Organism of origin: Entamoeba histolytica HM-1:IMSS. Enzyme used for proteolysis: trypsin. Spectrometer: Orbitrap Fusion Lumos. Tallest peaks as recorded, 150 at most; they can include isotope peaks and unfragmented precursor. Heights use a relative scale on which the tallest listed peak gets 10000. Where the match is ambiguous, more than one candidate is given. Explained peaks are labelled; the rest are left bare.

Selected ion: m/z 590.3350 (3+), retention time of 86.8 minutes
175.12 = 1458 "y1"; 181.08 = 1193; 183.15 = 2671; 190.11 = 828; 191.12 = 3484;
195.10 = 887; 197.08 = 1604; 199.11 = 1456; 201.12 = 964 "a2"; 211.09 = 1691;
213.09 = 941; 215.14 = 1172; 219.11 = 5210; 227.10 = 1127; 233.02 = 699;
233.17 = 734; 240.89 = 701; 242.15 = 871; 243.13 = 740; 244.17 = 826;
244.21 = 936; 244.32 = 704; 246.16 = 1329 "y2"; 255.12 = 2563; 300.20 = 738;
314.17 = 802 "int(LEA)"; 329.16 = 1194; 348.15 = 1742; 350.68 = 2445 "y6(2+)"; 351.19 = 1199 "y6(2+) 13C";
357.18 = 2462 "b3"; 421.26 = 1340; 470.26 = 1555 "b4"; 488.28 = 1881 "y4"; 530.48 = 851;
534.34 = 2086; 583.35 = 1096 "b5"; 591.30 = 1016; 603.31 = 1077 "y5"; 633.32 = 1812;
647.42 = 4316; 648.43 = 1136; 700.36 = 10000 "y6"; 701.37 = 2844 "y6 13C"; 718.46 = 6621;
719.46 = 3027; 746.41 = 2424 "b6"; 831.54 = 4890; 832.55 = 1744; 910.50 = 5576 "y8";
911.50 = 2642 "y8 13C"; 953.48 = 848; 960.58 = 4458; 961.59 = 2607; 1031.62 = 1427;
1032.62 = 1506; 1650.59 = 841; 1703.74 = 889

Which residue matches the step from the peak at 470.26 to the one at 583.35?
The peaks are 113.09 apart, matching leucine or isoleucine (L/I) with residue mass 113.08.

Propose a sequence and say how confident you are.
LDQLIYIPLPDLEAR
ID confidence: 0.99
Looks chimeric with: FAELALLFVR, 2+, precursor 589.85. Ions: 219.11 is b2, 348.15 is b3, 421.26 is y3, 534.34 is y4, 647.42 is y5, 718.46 is y6, 831.54 is y7, 960.58 is y8, 1031.62 is y9